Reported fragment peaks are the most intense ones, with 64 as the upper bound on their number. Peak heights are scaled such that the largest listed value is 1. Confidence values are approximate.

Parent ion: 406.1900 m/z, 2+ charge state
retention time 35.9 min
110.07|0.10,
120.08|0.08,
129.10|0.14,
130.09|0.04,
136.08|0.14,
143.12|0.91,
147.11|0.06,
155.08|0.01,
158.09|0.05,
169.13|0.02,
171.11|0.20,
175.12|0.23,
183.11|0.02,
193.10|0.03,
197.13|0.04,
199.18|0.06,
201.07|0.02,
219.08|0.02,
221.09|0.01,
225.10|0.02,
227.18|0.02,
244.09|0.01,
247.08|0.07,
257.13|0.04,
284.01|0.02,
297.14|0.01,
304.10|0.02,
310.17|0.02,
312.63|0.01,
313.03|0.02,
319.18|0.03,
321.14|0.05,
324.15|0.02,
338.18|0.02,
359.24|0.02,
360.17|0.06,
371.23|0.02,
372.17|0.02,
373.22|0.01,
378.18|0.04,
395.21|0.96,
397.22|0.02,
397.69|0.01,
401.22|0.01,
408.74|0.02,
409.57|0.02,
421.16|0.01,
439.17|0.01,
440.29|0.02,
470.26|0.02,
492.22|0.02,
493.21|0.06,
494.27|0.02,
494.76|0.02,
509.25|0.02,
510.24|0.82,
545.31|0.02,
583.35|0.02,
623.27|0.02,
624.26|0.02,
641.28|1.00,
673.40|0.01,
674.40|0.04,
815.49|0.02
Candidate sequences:
  GLMN[+0.9840]GYR, fairly high
Modifications: deamidation on N4; Calculated mass: 810.3694 Da; Precursor mass error: -4.9 ppm; Backbone bonds with an ion: 5 of 6; Species: Homo sapiens; Observed mass: 810.365 Da; Order taken from the database: G1-L2
Identified fragments:
- imm. Y, 136.08
- a2, 143.12
- y1-NH3, 158.09
- b2, 171.11
- y1, 175.12
- GY-CO internal, 193.10
- MN[+0.9840]-CO internal, 219.08
- GY internal, 221.09
- MN[+0.9840] internal, 247.08
- MN[+0.9840]G internal, 304.10
- y5-NH3 2+, 312.63
- y5 2+, 321.14
- y2, 338.18
- y3-NH3, 378.18
- y3, 395.21
- y4-H2O, 492.22
- y4-NH3, 493.21
- y4, 510.24
- y5, 641.28

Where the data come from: Organism of origin: Homo sapiens. The proteins had been digested by trypsin. Precursor fragmentation: HCD.